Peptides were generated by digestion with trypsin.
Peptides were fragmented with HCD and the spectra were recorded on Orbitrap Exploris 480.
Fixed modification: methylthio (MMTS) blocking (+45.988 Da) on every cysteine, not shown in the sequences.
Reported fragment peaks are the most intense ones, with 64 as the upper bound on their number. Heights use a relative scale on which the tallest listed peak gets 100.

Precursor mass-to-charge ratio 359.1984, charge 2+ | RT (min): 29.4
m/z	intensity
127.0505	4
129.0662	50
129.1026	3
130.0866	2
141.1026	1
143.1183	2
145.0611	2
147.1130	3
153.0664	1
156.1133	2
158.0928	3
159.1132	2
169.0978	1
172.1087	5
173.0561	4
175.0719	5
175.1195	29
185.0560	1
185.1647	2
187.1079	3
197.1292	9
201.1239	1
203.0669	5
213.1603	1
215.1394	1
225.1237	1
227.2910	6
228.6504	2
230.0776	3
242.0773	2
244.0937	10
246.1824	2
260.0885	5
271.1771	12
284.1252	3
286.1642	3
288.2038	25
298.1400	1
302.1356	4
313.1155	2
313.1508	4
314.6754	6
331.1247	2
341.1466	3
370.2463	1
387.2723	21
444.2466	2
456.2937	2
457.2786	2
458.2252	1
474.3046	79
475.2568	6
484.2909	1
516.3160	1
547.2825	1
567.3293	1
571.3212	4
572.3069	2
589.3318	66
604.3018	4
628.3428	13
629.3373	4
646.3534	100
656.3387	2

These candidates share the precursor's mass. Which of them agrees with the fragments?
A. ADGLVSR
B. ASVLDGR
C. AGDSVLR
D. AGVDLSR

The answer is C.

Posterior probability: 0.99
Matched peaks: y1 175.1195, y2 288.2038, y3 387.2723, y4 474.3046, y5 589.3318, y6 646.3534, b2 129.0662, b3 244.0937, b4 331.1247, y1-NH3 158.0928, y2-NH3 271.1771, y3-NH3 370.2463, y4-H2O 456.2937, y4-NH3 457.2786, y4-H2O^2+ 228.6504, y5-H2O 571.3212, y5-NH3 572.3069, y5-H2O^2+ 286.1642, y6-H2O 628.3428, y6-H2O^2+ 314.6754, b4-H2O 313.1155, internal GD-CO 145.0611, internal SV-CO 159.1132, internal SV-H2O 169.0978, internal GD 173.0561, internal DS-CO 175.0719, internal DS-H2O 185.0560, internal VL-CO 185.1647, internal SV 187.1079, internal DS 203.0669, internal VL 213.1603, internal GDS-H2O 242.0773, internal GDS 260.0885, internal DSV-H2O 284.1252, internal DSV 302.1356